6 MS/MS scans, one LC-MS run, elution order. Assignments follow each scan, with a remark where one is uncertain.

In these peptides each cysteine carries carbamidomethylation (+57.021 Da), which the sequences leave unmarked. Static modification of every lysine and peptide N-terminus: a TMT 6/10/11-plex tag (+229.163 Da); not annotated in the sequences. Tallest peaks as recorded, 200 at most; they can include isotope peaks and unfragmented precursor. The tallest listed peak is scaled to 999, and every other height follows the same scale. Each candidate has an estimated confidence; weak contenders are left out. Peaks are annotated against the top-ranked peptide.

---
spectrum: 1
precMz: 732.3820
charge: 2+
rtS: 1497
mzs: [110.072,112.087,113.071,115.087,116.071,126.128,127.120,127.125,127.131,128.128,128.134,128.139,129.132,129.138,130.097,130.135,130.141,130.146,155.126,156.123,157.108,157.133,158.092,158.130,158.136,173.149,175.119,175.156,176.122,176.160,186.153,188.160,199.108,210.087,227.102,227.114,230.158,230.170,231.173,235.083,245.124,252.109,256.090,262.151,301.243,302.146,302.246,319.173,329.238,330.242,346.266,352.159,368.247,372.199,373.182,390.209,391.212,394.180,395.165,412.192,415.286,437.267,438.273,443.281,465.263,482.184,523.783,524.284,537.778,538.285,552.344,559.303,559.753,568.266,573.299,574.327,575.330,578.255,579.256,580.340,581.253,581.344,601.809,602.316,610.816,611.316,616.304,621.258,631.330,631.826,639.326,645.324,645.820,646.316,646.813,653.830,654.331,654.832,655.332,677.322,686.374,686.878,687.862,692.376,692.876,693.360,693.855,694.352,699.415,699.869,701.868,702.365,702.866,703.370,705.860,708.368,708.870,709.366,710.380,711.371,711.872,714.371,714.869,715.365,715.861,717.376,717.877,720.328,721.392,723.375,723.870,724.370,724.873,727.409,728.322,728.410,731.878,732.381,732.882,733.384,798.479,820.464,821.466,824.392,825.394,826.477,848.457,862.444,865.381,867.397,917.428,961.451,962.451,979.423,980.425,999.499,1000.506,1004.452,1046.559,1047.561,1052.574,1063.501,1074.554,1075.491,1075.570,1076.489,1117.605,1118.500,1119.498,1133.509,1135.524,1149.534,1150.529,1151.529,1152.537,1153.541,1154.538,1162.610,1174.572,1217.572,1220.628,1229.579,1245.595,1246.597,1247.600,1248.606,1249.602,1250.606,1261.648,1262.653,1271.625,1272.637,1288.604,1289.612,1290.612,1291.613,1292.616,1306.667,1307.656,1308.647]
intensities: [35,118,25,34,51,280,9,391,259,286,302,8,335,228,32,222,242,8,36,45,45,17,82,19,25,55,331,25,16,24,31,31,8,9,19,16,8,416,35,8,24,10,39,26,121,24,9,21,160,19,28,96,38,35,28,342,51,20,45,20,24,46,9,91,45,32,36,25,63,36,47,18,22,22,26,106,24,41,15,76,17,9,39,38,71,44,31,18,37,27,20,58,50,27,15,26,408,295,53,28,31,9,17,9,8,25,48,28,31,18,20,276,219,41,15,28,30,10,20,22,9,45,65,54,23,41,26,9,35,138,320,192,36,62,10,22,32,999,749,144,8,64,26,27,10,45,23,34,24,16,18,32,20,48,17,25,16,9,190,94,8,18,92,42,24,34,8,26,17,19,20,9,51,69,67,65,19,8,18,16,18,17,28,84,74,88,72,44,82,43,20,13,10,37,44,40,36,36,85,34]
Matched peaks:
ion	m/z
y1 +R	175.12
y2 +S	262.15
y3 +G	319.17
y4 +A	390.21
y10	1135.52
y10++	568.27
b1 +V	329.24
b2 +N	443.28
b3 +H	580.34
b4 +F	727.41
b5 +V	826.48
b7 +PE(na)	1074.55
b7++	537.78
b8++ +A	573.30
b9++ +G	601.81
b10++ +S	645.32
y1-H2O	157.11
y1-NH3	158.09
y2-NH3	245.12
y3-NH3	302.15
y4-H2O	372.20
y4-NH3	373.18
y6-NH3	621.26
y7-NH3	720.33
y8-NH3	867.40
y9-NH3	1004.45
y10-NH3	1118.50
y10-NH3++	559.75
b4-NH3	710.38
b10-H2O	1271.63
a1	301.24
a2	415.29
a3	552.34
a4	699.42
a5	798.48
a7	1046.56
precursor-H2O++	723.38
precursor-NH3++	723.87
precursor++	732.38
imm(H)	110.07
imm(R-NH3)	112.09
tag ion	230.17
reporter ion	126.13
reporter ion	127.12
reporter ion	127.13
reporter ion	127.13
reporter ion	128.13
reporter ion	128.13
reporter ion	128.14
reporter ion	129.13
reporter ion	129.14
reporter ion	130.14
reporter ion	130.14
reporter ion	130.15
y1 isotope	176.12
tag ion isotope	231.17
a1 isotope	302.25
b1 isotope	330.24
y4 isotope	391.21
b7++ isotope	538.29
b3 isotope	581.34
b9++ isotope	602.32
b10++ isotope	645.82
b10++ 2nd isotope	646.32
b10++ 3rd isotope	646.81
precursor-NH3++ isotope	724.37
precursor-NH3++ 2nd isotope	724.87
b4 isotope	728.41
precursor++ isotope	732.88
precursor++ 2nd isotope	733.38
a7 isotope	1047.56
y10-NH3 isotope	1119.50
b10-H2O isotope	1272.64
Leading candidate: VNHFVPEAGSR plus a sodium ion in place of a proton (+21.982 Da), site not determined [fairly confident, 90%]
Precursor neutral mass: 1462.749 Da

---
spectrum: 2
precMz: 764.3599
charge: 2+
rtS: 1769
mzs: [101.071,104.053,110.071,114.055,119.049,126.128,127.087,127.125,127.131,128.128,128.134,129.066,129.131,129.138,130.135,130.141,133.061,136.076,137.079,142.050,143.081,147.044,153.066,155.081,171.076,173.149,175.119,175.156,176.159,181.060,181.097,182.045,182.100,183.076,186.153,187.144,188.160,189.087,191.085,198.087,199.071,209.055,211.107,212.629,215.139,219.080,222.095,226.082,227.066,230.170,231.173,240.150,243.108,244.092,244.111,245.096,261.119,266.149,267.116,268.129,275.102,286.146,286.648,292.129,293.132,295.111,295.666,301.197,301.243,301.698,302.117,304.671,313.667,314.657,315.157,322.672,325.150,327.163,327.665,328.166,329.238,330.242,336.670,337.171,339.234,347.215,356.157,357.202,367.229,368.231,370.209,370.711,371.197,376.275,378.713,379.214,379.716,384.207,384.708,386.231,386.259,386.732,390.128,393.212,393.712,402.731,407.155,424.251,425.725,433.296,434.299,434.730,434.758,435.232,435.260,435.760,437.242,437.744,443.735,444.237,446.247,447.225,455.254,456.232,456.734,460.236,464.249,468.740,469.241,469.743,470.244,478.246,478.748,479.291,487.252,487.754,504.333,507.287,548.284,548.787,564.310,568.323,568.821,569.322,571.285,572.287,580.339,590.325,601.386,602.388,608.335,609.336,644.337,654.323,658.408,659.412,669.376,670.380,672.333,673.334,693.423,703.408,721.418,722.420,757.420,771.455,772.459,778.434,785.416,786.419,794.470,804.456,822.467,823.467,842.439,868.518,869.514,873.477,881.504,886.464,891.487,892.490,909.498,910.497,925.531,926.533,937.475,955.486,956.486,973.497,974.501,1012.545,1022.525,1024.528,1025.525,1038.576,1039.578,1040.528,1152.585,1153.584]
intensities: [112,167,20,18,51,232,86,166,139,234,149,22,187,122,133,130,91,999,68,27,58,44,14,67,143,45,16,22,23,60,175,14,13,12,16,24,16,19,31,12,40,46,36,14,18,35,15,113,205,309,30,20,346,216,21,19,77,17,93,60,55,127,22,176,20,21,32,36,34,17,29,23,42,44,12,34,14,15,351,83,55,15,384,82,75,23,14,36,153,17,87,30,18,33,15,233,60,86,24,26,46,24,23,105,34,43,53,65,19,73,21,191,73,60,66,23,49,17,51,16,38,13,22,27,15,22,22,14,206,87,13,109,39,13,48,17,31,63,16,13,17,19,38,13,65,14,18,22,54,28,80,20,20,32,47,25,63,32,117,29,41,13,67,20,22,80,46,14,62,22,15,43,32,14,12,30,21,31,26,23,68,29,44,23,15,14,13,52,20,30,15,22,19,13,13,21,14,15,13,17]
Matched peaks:
ion	m/z
y1 +N	133.06
y2 +Q	261.12
b1 +H	367.23
b2 +G	424.25
b3 +M(ox)	571.29
b4 +T	672.33
b5 +L	785.42
b5++	393.21
b6 +T	886.46
b6++	443.74
b7 +S	973.50
b7++	487.25
y2-H2O	243.11
y2-NH3	244.09
y3-NH3	407.16
b3-CH4SO	507.29
b4-CH4SO	608.34
b4-H2O	654.32
b5-CH4SO	721.42
b5-H2O++	384.21
b6-CH4SO	822.47
b6-H2O++	434.73
b7-CH4SO	909.50
b7-H2O	955.49
b7-H2O++	478.25
a1	339.23
a4	644.34
a5	757.42
imm(Q)	101.07
imm(M)	104.05
imm(H)	110.07
imm(Y)	136.08
tag ion	230.17
reporter ion	126.13
reporter ion	127.13
reporter ion	127.13
reporter ion	128.13
reporter ion	128.13
reporter ion	129.13
reporter ion	129.14
reporter ion	130.14
reporter ion	130.14
imm(Y) isotope	137.08
tag ion isotope	231.17
y2-H2O isotope	244.11
y2-NH3 isotope	245.10
b1 isotope	368.23
b5-H2O++ isotope	384.71
b5++ isotope	393.71
b6-H2O++ isotope	435.23
b6++ isotope	444.24
b7-H2O++ isotope	478.75
b7++ isotope	487.75
b3 isotope	572.29
b4-CH4SO isotope	609.34
b4 isotope	673.33
b5-CH4SO isotope	722.42
b5 isotope	786.42
b6-CH4SO isotope	823.47
b7-CH4SO isotope	910.50
b7-H2O isotope	956.49
b7 isotope	974.50
Leading candidate: HGM(ox)TLTSMYQN [confident, 99%]
Mass error: -0.5 ppm | Bonds covered: 9 of 10 | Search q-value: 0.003 | Precursor neutral mass: 1526.705 Da

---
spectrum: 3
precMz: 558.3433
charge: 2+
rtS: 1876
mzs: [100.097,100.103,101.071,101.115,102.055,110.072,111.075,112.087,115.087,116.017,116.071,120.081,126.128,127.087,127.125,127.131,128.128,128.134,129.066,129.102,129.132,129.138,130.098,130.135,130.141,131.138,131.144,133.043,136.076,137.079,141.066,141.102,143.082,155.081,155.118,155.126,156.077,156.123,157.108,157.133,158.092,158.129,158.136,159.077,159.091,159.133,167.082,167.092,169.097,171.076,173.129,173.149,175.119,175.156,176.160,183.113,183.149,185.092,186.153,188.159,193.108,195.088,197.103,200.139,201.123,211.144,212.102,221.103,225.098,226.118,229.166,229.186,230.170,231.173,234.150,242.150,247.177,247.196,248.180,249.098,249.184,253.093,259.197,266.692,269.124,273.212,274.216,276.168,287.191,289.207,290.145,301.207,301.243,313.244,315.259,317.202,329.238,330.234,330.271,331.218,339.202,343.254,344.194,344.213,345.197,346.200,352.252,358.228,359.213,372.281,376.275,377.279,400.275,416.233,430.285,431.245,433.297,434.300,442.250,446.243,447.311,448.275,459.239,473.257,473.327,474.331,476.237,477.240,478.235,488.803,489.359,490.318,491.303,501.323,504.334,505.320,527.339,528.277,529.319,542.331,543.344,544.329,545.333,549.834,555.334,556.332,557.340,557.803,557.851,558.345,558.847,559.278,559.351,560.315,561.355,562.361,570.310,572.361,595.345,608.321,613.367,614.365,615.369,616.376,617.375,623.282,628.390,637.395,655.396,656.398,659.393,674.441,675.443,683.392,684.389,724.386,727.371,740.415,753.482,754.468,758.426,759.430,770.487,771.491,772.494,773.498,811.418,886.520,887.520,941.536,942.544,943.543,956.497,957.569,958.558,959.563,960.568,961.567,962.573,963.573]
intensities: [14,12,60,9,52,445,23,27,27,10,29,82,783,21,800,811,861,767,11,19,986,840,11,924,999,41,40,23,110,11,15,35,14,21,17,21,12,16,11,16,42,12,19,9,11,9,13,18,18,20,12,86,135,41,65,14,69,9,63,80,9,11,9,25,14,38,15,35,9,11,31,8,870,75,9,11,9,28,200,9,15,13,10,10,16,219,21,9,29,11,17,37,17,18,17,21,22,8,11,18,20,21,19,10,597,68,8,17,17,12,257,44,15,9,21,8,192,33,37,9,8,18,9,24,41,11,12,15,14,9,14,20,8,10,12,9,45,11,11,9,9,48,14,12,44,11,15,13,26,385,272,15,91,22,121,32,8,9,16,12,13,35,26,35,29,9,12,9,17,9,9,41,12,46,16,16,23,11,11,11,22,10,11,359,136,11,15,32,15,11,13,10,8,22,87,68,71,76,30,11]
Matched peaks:
ion	m/z
y1 +R	175.12
y2 +R	331.22
y3 +V	430.29
y4 +P	527.34
y5 +S	614.37
b1 +D	345.20
y1-H2O	157.11
y1-NH3	158.09
b3-H2O	570.31
a1	317.20
imm(R-NH3)	112.09
tag ion	230.17
reporter ion	126.13
reporter ion	127.13
reporter ion	127.13
reporter ion	128.13
reporter ion	128.13
reporter ion	129.13
reporter ion	129.14
reporter ion	130.14
reporter ion	130.14
reporter ion	131.14
reporter ion	131.14
tag ion isotope	231.17
b1 isotope	346.20
y5 isotope	615.37
Leading candidate: DRSPVRR via the M+1 peak [fairly confident, 90%]
Bonds covered: 6 of 6 | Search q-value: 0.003 | Precursor neutral mass: 1114.672 Da (M+1 peak)

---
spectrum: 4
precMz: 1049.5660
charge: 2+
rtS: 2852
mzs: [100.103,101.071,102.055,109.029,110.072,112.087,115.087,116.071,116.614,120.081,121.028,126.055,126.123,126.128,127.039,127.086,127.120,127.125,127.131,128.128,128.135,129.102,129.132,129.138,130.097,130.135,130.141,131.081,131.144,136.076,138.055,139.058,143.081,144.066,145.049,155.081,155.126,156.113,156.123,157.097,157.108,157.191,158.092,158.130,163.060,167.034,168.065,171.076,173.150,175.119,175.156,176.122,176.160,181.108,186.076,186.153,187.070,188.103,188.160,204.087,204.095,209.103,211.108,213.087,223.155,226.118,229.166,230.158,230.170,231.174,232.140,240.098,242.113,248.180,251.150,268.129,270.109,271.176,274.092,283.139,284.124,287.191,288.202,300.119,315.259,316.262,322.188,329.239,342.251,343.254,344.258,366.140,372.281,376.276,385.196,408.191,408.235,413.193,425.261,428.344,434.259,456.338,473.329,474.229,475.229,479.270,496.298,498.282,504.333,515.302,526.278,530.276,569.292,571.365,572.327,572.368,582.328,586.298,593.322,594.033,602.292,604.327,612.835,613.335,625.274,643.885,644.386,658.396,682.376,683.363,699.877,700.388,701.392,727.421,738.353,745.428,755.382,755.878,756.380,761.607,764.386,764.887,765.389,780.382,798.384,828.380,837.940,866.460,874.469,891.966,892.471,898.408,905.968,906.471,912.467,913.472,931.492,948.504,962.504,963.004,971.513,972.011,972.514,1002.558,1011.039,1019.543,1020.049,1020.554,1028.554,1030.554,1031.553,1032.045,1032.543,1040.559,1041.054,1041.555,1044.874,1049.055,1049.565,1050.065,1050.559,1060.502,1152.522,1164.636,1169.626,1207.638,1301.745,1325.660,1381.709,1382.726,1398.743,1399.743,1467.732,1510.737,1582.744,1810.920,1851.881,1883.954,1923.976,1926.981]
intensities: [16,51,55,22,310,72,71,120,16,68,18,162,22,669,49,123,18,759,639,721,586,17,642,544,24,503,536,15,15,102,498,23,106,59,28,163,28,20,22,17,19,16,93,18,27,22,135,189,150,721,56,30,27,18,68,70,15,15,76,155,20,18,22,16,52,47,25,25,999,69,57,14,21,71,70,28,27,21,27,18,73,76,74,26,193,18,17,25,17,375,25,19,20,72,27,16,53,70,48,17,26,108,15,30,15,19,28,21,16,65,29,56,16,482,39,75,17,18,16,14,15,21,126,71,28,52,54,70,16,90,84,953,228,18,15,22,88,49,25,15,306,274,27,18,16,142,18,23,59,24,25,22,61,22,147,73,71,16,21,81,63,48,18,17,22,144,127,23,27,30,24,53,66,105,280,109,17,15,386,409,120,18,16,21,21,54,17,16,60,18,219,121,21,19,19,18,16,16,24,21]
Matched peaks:
ion	m/z
y1 +R	175.12
y2 +I	288.20
y3 +H	425.26
y4 +A	496.30
y6 +GF	700.39
y8 +PD	912.47
y11++ +GVR	612.84
y14++ +SSE	764.39
b1 +L	343.25
b2 +I	456.34
b3 +D	571.37
b4 +S	658.40
b5 +S	745.43
b6 +E	874.47
b7 +G	931.49
b8 +V	1030.55
b11 +RPD	1398.74
b11++	699.88
b15	1810.92
b15++	905.97
b16++ +I	962.50
y1-H2O	157.11
y1-NH3	158.09
y2-NH3	271.18
y3-NH3	408.24
y4-NH3	479.27
y6-NH3	683.36
y7-NH3	798.38
y9-NH3++	526.28
y11-NH3	1207.64
y14-NH3	1510.74
y14-H2O++	755.38
b5-H2O	727.42
b9-NH3	1169.63
b11-NH3	1381.71
a1	315.26
a2	428.34
precursor-H2O++	1040.56
precursor-NH3++	1041.05
precursor++	1049.57
internal GV-CO	129.10
internal GV	157.10
internal AH-CO	181.11
internal EG	187.07
internal AH	209.10
internal PD	213.09
internal HI-CO	223.16
internal HI	251.15
internal PDG	270.11
internal AHI	322.19
internal GFAH	413.19
internal PDGFAH	625.27
imm(E)	102.06
imm(H)	110.07
imm(R-NH3)	112.09
imm(F)	120.08
tag ion	230.17
reporter ion	126.12
reporter ion	126.13
reporter ion	127.12
reporter ion	127.13
reporter ion	127.13
reporter ion	128.13
reporter ion	128.14
reporter ion	129.13
reporter ion	129.14
reporter ion	130.14
reporter ion	130.14
reporter ion	131.14
y1 isotope	176.12
tag ion isotope	231.17
a1 isotope	316.26
b1 isotope	344.26
b3 isotope	572.37
y11++ isotope	613.34
y6 isotope	701.39
y14-H2O++ isotope	755.88
y14-H2O++ 2nd isotope	756.38
y14++ isotope	764.89
y14++ 2nd isotope	765.39
b15++ isotope	906.47
y8 isotope	913.47
b8 isotope	1031.55
precursor-NH3++ isotope	1041.56
precursor++ isotope	1050.07
precursor++ 2nd isotope	1050.56
b11 isotope	1399.74
Leading candidate: LIDSSEGVRPDGFAHIR [confident, 99%]
Mass error: +0.2 ppm | Bonds covered: 14 of 16 | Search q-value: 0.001 | Precursor neutral mass: 2097.117 Da

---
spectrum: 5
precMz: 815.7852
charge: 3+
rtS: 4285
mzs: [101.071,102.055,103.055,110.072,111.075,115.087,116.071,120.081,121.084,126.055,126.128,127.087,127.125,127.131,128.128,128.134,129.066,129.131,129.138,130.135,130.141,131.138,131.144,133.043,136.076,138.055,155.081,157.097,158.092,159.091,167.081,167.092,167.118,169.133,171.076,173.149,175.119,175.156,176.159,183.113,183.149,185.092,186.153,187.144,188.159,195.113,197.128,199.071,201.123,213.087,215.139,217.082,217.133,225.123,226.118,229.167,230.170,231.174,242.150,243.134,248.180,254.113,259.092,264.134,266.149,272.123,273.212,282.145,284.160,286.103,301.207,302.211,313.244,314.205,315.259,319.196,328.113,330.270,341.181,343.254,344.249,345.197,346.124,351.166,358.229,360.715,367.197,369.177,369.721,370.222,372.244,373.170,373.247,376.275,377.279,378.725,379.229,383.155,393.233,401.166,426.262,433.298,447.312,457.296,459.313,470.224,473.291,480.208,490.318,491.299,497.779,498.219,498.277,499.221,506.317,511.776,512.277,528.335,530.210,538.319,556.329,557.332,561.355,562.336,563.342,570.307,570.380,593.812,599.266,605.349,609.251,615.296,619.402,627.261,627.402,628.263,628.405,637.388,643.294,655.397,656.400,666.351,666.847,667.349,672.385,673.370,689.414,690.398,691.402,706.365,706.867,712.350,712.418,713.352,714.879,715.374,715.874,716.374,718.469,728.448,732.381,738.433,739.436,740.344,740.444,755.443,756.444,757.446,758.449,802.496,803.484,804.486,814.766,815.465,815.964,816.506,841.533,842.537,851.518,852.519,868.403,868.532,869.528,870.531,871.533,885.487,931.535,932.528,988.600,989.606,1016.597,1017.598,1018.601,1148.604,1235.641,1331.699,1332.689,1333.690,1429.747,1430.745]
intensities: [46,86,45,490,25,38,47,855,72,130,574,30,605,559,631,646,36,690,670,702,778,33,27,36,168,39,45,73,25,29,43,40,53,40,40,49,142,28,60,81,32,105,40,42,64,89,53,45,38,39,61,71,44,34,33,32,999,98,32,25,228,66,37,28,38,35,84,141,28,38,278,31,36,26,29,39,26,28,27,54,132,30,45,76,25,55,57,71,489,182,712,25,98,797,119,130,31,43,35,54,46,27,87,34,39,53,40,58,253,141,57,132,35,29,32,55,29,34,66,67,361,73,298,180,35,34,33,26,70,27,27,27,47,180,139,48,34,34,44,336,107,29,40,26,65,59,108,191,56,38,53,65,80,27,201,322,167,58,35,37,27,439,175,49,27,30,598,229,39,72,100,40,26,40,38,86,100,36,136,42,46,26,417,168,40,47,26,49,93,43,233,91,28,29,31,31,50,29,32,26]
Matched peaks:
ion	m/z
y1 +K	376.28
y2 +N(deam)	491.30
y3 +A	562.34
y4 +Q	690.40
y5 +L	803.48
y6 +E	932.53
y8 +SE	1148.60
y9 +S	1235.64
y10 +P	1332.69
y10++	666.85
y11 +P	1429.75
y11++	715.37
b1 +A	301.21
b2 +A	372.24
b4 +PS	556.33
b5 +V	655.40
b6 +T	756.44
b7 +L	869.53
b8 +F	1016.60
y2-H2O	473.29
y4-H2O	672.39
y4-NH3	673.37
y11-H2O++	706.37
b4-H2O	538.32
b5-H2O	637.39
b6-H2O	738.43
b7-H2O	851.52
a1	273.21
a2	344.25
a4	528.34
a5	627.40
a6	728.45
a7	841.53
a8	988.60
internal PS-CO	157.10
internal PS-H2O	167.08
internal PP-CO	167.12
internal VT-H2O	183.11
internal PS	185.09
internal TL-CO	187.14
internal PP	195.11
internal TL-H2O	197.13
internal SE-H2O	199.07
internal VT	201.12
internal TL	215.14
internal SE	217.08
internal EL-H2O	225.12
internal LQ	242.15
internal EL	243.13
internal PSS-H2O	254.11
internal EE	259.09
internal PPS-H2O	264.13
internal PSV-H2O	266.15
internal PSS	272.12
internal PPS	282.15
internal PSV	284.16
internal VTL	314.21
internal SEE-H2O	328.11
internal SEE	346.12
internal PPSS	369.18
internal PSSE	401.17
internal PPSSE	498.22
internal PSSEE	530.21
internal PPSSEE	627.26
internal PSSEEL	643.29
imm(Q)	101.07
imm(E)	102.06
imm(F)	120.08
tag ion	230.17
reporter ion	126.13
reporter ion	127.13
reporter ion	127.13
reporter ion	128.13
reporter ion	128.13
reporter ion	129.13
reporter ion	129.14
reporter ion	130.14
reporter ion	130.14
reporter ion	131.14
reporter ion	131.14
imm(F) isotope	121.08
tag ion isotope	231.17
b1 isotope	302.21
b2 isotope	373.25
y1 isotope	377.28
internal PPSSE isotope	499.22
b4 isotope	557.33
y3 isotope	563.34
internal PPSSEE isotope	628.26
a5 isotope	628.41
b5 isotope	656.40
y10++ isotope	667.35
y4 isotope	691.40
y11-H2O++ isotope	706.87
y11++ isotope	715.87
y11++ 2nd isotope	716.37
b6-H2O isotope	739.44
b6-H2O 2nd isotope	740.44
b6 isotope	757.45
b6 2nd isotope	758.45
y5 isotope	804.49
a7 isotope	842.54
b7-H2O isotope	852.52
b7 isotope	870.53
b7 2nd isotope	871.53
a8 isotope	989.61
b8 isotope	1017.60
b8 2nd isotope	1018.60
y10 isotope	1333.69
y11 isotope	1430.75
Leading candidate: AAPSVTLFPPSSEELQAN(deam)K [tentative, 55%]; or AAPSVTLFPPSSEELQ(deam)ANK [doubtful, 30%]
Too few site-determining ions to place the modification firmly.
Precursor neutral mass: 2444.334 Da

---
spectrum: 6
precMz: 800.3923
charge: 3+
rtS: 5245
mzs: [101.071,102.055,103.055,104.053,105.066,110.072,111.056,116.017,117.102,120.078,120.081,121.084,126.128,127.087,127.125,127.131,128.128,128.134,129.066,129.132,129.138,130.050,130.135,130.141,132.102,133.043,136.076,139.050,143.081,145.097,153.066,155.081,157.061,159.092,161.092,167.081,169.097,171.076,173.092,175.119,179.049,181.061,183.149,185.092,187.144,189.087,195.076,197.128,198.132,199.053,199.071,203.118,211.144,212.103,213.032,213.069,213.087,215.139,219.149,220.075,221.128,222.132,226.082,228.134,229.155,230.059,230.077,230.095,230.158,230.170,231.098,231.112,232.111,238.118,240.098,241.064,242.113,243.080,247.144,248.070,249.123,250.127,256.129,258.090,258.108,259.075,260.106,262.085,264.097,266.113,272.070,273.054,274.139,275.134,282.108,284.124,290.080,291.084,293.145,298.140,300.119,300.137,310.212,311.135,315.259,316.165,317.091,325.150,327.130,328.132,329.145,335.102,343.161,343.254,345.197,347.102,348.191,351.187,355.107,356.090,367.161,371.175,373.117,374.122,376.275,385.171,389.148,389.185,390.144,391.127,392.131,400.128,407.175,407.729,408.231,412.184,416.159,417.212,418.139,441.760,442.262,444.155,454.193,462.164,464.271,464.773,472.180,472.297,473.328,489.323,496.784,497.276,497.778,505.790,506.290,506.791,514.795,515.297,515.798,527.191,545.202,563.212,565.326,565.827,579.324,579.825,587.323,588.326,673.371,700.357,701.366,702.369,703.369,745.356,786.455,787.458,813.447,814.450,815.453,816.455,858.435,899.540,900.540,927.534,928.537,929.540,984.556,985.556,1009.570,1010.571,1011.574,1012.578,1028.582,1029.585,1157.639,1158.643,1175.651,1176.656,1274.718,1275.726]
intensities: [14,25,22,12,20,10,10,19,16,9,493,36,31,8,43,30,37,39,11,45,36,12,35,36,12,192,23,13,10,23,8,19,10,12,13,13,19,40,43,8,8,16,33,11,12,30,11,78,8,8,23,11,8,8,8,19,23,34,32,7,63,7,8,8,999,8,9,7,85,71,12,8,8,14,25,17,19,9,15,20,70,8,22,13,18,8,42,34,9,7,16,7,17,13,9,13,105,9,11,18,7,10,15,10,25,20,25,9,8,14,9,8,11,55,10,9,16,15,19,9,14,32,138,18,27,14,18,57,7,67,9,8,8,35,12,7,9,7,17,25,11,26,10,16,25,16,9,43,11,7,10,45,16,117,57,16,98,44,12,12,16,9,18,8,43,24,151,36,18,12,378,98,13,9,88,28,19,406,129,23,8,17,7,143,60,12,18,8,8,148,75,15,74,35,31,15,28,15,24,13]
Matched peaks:
ion	m/z
y1 +L	132.10
y2 +P	229.16
y3 +C	389.19
b1 +I	343.25
b2 +E	472.30
b3 +D	587.32
b4 +N	701.37
b5 +L	814.45
b6 +I	927.53
b7 +T	1028.58
b8 +F	1175.65
b9 +V	1274.72
y2-H2O	211.14
y3-H2O	371.18
b7-H2O	1010.57
b8-H2O	1157.64
a1	315.26
a4	673.37
a5	786.46
a6	899.54
internal TA-CO	145.10
internal TA-H2O	155.08
internal TS-CO	161.09
internal TS-H2O	171.08
internal TA	173.09
internal IT-CO	187.14
internal TS	189.09
internal IT-H2O	197.13
internal ET-H2O	213.09
internal IT	215.14
internal FV-CO	219.15
internal SC-CO	220.08
internal TF-CO	221.13
internal NL	228.13
internal SC-H2O	230.06
internal DN	230.08
internal CP-CO	230.10
internal ET	231.10
internal TF-H2O	231.11
internal VC-CO	232.11
internal FV	247.14
internal SC	248.07
internal TF	249.12
internal TAT-H2O	256.13
internal CP	258.09
internal VC	260.11
internal CE-CO	262.09
internal CE-H2O	272.07
internal TAT	274.14
internal CE	290.08
internal SSC-H2O	317.09
internal SSC	335.10
internal DNL	343.16
internal TFV	348.19
internal CET-H2O	373.12
internal VCE	389.15
internal CET	391.13
internal FVC	407.18
internal NLIT	442.26
internal CETA	462.16
imm(E)	102.06
imm(F)	120.08
imm(C(cam))	133.04
tag ion	230.17
reporter ion	126.13
reporter ion	127.13
reporter ion	127.13
reporter ion	128.13
reporter ion	128.13
reporter ion	129.13
reporter ion	129.14
reporter ion	130.14
reporter ion	130.14
imm(F) isotope	121.08
internal IT-H2O isotope	198.13
internal TF-CO isotope	222.13
internal TF isotope	250.13
internal CE isotope	291.08
internal CET-H2O isotope	374.12
internal CET isotope	392.13
b3 isotope	588.33
b4 isotope	702.37
b4 2nd isotope	703.37
a5 isotope	787.46
b5 isotope	815.45
b5 2nd isotope	816.46
a6 isotope	900.54
b6 isotope	928.54
b6 2nd isotope	929.54
b7-H2O isotope	1011.57
b7-H2O 2nd isotope	1012.58
b7 isotope	1029.59
b8-H2O isotope	1158.64
b8 isotope	1176.66
b9 isotope	1275.73
Leading candidate: IEDNLITFVCETATSSCPL [confident, 99%]
Mass error: -2.0 ppm | Bonds covered: 12 of 18 | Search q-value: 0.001 | Precursor neutral mass: 2398.155 Da

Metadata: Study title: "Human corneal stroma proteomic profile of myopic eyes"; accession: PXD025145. Taxon: Homo sapiens. Cross-sectional case-control study comparing the corneal stroma proteome of eyes with low versus high myopia, using lenticules removed during small incision lenticule extraction surgery. Nine eyes per group were pooled into three mixtures per group, labelled with TMT and analysed together in one multiplex split into fractions; key proteins were validated by PRM. Recorded for this sample: run type: fraction series; material: corneal stroma tissue (surgical lenticule); clinical group: myopia; tmt channels: low myopia (3 pools) and high myopia (3 pools); fraction: fraction 8. Protein cleavage by trypsin. The instrument in this experiment was Q Exactive; ions were fragmented by HCD.